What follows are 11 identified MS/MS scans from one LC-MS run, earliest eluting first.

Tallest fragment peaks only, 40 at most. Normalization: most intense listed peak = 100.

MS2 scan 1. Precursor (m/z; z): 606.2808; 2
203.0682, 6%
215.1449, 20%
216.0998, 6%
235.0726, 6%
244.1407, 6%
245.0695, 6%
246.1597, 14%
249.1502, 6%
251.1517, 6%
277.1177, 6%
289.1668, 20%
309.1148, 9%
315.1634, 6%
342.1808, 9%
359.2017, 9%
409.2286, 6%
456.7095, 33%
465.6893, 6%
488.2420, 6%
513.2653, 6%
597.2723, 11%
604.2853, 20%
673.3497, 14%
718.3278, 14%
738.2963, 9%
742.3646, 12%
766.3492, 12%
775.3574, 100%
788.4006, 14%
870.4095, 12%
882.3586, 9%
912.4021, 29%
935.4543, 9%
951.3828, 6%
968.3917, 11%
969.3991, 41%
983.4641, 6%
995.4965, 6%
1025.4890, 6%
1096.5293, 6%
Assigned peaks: 251.15 internal-LH, 289.17 y_2, 456.71 y_7++, 597.27 precursor-H2O++, 604.29 y_4, 718.33 y_5, 775.36 y_6, 912.40 y_7, 1025.49 y_8, 1096.53 y_9
Possible peptides: {"DALHGNWENR": 0.99}
Share of listed intensity explained: 46%
Order not shown by the fragments: W7-E8, N9-R10

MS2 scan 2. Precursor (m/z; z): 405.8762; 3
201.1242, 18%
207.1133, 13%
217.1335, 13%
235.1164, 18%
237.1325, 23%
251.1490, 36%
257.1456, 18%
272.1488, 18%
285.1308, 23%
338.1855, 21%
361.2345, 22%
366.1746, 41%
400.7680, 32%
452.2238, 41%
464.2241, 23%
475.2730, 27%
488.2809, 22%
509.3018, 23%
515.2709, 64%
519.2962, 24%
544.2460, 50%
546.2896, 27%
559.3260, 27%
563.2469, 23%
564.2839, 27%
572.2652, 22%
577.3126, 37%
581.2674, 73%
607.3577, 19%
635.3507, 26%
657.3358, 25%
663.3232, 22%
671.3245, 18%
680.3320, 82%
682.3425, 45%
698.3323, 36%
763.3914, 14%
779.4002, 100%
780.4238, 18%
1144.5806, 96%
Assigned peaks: 237.13 internal-HV, 251.15 internal-LH, 338.19 y_2, 366.17 internal-DLH, 452.22 y_3, 515.27 y_8++, 563.25 y_4-H2O, 564.28 y_9-NH3++, 581.27 y_4, 607.36 a_6, 635.35 b_6, 680.33 y_5, 779.40 y_6, 1144.58 y_9
Possible peptides: {"ADLHVVENYR": 0.99}
Share of listed intensity explained: 51%
Order not shown by the fragments: L3-H4, Y9-R10

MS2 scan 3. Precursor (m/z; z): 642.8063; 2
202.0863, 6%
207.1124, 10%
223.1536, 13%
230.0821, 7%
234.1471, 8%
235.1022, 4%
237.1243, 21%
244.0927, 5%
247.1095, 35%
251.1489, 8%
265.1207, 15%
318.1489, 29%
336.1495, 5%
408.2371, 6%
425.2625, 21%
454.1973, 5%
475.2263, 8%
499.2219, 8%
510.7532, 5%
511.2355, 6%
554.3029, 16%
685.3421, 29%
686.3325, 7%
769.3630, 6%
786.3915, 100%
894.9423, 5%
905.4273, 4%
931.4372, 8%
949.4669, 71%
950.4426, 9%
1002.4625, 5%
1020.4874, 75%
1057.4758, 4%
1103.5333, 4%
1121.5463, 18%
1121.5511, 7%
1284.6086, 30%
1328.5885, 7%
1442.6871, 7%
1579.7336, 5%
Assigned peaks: 223.15 internal-HL-CO, 237.12 a_2, 247.11 b_2-H2O, 251.15 internal-HL, 265.12 b_2, 318.15 b_3-H2O, 336.15 b_3, 408.24 y_3-NH3, 425.26 y_3, 475.23 y_7++, 499.22 b_4, 510.75 y_8++, 511.24 internal-MEHL, 554.30 y_4, 685.34 y_5, 769.36 y_6-NH3, 786.39 y_6, 931.44 y_7-H2O, 949.47 y_7, 1002.46 y_8-H2O, 1020.49 y_8, 1103.53 y_9-H2O, 1121.55 y_9, 1284.61 precursor
Possible peptides: {"YTAYTMEHLR": 0.99}
Share of listed intensity explained: 85%
Order not shown by the fragments: H8-R10

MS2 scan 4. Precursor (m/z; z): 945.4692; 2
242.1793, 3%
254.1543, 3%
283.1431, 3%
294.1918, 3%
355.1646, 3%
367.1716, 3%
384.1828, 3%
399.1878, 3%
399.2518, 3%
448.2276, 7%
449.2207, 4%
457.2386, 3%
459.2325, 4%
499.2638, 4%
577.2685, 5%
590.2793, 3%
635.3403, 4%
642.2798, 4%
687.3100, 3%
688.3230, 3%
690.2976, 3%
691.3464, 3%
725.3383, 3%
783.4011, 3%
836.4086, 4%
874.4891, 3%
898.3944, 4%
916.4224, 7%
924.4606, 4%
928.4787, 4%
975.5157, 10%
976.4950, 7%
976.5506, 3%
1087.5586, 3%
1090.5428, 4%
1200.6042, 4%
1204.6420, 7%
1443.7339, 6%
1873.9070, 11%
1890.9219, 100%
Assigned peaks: 459.23 b_4, 975.52 y_9, 1090.54 y_10, 1200.60 b_11
Possible peptides: {"RTNSNNIDTALIEGESR": 0.90}
Share of listed intensity explained: 8%
Order not shown by the fragments: R1-S4, N5-I7, T9-L11, I12-R17

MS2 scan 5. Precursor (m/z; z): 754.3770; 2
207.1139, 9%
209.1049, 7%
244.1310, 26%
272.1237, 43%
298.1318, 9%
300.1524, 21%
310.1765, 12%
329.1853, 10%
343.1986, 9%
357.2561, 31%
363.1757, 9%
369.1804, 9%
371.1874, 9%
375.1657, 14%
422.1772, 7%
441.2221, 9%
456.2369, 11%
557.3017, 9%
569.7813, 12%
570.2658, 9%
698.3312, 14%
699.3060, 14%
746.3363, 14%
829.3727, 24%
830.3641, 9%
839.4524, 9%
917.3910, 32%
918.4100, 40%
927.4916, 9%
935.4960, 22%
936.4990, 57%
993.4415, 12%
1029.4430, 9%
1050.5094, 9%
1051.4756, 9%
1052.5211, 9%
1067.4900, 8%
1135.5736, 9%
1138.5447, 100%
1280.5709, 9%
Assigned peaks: 310.18 y_2, 343.20 internal-DKV, 441.22 y_3, 569.78 y_9++, 570.27 y_4, 699.31 y_5, 1050.51 b_10-NH3, 1138.54 y_9
Possible peptides: {"NGVVPDKVEEMYK": 0.90}
Share of listed intensity explained: 25%
Order not shown by the fragments: N1-V4, P5-V8, Y12-K13

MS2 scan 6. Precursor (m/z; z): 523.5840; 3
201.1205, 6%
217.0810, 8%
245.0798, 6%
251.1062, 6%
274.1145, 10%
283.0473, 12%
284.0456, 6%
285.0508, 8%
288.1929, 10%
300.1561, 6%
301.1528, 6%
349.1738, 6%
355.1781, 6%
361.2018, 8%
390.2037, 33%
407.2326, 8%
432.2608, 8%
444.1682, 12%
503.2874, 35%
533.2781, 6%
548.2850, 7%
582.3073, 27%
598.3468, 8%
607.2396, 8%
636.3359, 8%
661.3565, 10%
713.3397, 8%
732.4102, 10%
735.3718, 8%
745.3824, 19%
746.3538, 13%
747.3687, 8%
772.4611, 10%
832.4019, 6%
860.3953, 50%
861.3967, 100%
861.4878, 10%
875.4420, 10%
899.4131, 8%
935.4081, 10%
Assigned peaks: 217.08 a_2, 245.08 b_2, 390.20 y_4, 444.17 b_4, 503.29 y_5, 607.24 b_5, 735.37 y_7, 832.40 y_8-NH3, 935.41 b_8
Possible peptides: {"DEQAYINTMIGTGR": 0.99}
Share of listed intensity explained: 23%
Order not shown by the fragments: D1-E2, Q3-A4, I6-N7, G11-R14

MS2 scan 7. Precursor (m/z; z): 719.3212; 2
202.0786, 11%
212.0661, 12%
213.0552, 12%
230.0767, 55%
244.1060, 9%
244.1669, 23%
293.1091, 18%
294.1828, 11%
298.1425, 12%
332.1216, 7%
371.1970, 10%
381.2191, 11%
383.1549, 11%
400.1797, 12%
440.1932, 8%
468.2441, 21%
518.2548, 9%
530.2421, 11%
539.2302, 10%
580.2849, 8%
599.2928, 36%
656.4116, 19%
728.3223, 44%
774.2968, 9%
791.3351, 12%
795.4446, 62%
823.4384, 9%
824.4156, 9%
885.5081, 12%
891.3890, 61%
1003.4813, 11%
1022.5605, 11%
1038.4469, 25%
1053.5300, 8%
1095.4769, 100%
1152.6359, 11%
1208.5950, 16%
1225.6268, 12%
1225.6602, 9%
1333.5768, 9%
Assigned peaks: 202.08 a_2, 212.07 b_2-H2O, 230.08 b_2, 294.18 y_2, 381.22 y_3, 383.15 b_4-NH3, 400.18 b_4, 468.24 y_4, 539.23 y_9-H2O++, 599.29 y_5, 728.32 y_6, 891.39 y_7, 1038.45 y_8, 1095.48 y_9
Possible peptides: {"DNLGFYEMSSFK": 0.99}
Share of listed intensity explained: 55%
Order not shown by the fragments: D1-N2, F11-K12

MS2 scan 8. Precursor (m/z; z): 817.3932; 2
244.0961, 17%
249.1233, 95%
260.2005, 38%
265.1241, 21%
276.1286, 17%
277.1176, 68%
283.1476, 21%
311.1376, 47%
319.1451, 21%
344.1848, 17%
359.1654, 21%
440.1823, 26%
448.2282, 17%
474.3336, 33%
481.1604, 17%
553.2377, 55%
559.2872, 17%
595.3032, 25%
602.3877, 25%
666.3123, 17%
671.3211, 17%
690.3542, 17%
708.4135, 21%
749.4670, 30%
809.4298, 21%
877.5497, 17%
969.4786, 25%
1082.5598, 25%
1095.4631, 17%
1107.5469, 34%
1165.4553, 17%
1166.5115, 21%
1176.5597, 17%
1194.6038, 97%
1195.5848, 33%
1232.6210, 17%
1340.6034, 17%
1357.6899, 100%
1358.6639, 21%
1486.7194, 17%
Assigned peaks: 244.10 internal-DQ, 249.12 a_2, 260.20 y_2, 277.12 b_2, 440.18 b_3, 474.33 y_4, 481.16 internal-YSDD, 602.39 y_5, 749.47 y_6, 1107.55 y_9, 1194.60 y_10, 1357.69 y_11, 1486.72 y_12
Possible peptides: {"FEYSDDQFQTLLK": 0.99}
Share of listed intensity explained: 50%
Order not shown by the fragments: D5-Q7, T10-L11, L12-K13

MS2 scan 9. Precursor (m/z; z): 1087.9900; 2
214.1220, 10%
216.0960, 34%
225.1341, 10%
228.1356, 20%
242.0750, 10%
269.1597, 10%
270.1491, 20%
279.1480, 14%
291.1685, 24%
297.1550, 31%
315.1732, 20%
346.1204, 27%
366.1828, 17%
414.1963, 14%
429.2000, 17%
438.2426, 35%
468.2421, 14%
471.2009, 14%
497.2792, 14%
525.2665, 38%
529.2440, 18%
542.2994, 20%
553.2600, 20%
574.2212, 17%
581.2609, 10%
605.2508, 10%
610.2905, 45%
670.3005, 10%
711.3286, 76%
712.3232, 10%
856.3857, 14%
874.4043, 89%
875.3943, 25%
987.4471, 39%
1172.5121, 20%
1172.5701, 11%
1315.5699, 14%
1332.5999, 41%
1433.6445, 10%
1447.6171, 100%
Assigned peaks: 214.12 internal-VN, 216.10 b_2, 228.14 internal-NL, 291.17 y_3, 297.16 b_3-H2O, 315.17 b_3, 346.12 internal-C(+57.02)GQ, 438.24 y_4, 525.27 b_5-NH3, 529.24 internal-NLWD, 542.30 b_5, 553.26 y_5, 610.29 y_6, 711.33 y_7, 856.39 y_8-H2O, 874.40 y_8, 1172.57 y_11, 1315.57 y_12-NH3, 1332.60 y_12, 1447.62 y_13
Possible peptides: {"NTVNLWDC(+57.02)GQIYTGDFSGK": 0.99}
Share of listed intensity explained: 69%
Order not shown by the fragments: N1-T2, N4-L5, G9-I11, S17-K19

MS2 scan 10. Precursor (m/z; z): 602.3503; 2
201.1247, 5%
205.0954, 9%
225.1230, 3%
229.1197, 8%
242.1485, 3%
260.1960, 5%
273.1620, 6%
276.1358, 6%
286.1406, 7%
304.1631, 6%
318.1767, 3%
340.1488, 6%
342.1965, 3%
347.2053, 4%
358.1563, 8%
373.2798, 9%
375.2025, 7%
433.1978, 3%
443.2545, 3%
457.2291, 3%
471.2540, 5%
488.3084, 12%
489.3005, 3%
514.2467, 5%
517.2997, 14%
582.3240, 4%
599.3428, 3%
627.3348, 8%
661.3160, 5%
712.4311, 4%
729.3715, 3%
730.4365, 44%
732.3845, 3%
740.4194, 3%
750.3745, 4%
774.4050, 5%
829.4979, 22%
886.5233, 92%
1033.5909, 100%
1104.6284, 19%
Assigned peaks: 201.12 internal-VE-CO, 205.10 internal-FG, 229.12 internal-VE, 260.20 y_2, 276.14 internal-AFG, 286.14 internal-GVE, 304.16 internal-FGV, 318.18 b_3, 347.21 a_4, 373.28 y_3, 375.20 b_4, 457.23 internal-VELD, 488.31 y_4, 517.30 y_9++, 712.43 y_6-H2O, 730.44 y_6, 829.50 y_7, 886.52 y_8, 1033.59 y_9, 1104.63 y_10
Possible peptides: {"VAFGVELDLLK": 0.99}
Share of listed intensity explained: 81%
Order not shown by the fragments: E6-L7, L10-K11

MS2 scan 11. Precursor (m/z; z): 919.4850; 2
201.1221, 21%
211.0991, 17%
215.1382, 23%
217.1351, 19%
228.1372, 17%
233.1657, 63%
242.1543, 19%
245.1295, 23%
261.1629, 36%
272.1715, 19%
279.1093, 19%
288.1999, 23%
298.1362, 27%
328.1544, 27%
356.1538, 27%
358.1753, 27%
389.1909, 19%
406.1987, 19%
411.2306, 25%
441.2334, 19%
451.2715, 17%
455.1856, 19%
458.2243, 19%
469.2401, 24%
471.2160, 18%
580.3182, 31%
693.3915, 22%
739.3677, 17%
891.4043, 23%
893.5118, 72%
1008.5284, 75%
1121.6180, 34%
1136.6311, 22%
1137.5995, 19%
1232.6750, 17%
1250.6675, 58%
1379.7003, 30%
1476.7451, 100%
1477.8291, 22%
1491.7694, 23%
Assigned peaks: 201.12 internal-SL, 215.14 internal-LT, 233.17 a_2, 261.16 b_2, 288.20 y_2, 406.20 internal-IEY, 441.23 internal-LTPE, 451.27 y_3, 580.32 y_4, 693.39 y_5, 893.51 y_7, 1008.53 y_8, 1121.62 y_9, 1232.68 y_10-H2O, 1250.67 y_10, 1379.70 y_11, 1476.75 y_12
Possible peptides: {"FLTPEELDSLIEYLR": 0.99}
Share of listed intensity explained: 57%
Order not shown by the fragments: F1-L2, S9-L10, L14-R15

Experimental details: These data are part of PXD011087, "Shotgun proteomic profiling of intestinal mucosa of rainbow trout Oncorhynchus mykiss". Derived from Oncorhynchus mykiss. Rainbow trout were bath-exposed to Yersinia ruckeri biotype 1 (CSF007-82) or biotype 2 (A7959-11), or mock-exposed to sterile broth, and the posterior intestinal mucosa was sampled to profile proteome changes. Pools of three fish form three biological replicates per group; these runs are the information-dependent acquisition runs at 3 days post exposure. Experimental condition: material: posterior intestinal mucosa; treatment: Yersinia ruckeri biotype 2 (A7959-11) bath exposure; time: 3 days post exposure; extract: FASP tryptic digest. Digestion of the proteins employed trypsin. The spectra were recorded on TripleTOF 5600.